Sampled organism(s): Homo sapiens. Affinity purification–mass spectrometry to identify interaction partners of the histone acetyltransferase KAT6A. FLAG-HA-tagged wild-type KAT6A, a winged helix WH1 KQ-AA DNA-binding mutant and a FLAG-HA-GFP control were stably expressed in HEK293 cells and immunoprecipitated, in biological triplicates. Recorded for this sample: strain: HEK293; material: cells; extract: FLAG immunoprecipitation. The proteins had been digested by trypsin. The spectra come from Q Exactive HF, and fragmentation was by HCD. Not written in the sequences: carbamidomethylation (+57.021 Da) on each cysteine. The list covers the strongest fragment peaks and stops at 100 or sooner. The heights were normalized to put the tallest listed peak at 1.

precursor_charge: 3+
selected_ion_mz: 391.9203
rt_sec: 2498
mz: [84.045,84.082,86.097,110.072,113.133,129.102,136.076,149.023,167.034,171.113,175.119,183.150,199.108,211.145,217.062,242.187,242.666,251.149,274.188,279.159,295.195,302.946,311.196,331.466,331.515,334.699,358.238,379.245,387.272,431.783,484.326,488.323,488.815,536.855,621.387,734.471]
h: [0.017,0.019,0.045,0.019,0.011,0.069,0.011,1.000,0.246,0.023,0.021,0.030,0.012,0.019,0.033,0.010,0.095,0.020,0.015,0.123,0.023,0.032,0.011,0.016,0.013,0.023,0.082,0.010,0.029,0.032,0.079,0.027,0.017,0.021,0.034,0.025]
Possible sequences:
- TPLKIHPLVR, 99%
PTMs: none; Theoretical neutral mass: 1172.7394 Da; Explained intensity: 26%; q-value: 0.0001; Protein: Metastasis-associated protein MTA2 (MTA2, O94776); Location: 505-514; Precursor neutral mass: 1172.739 Da
Annotation: y4^2 at 242.666; y9^3 at 358.238; y4 at 484.326; imm L/I at 86.097; y5 at 621.387; y7^2 at 431.783; y3 at 387.272; y8^2 at 488.323; y6 at 734.471; a2 at 171.113; y1 at 175.119; y9^2 at 536.855; imm K-NH3 at 84.082; imm H at 110.072; y2 at 274.188; b2 at 199.108; y5^2 at 311.196; int KIH at 379.245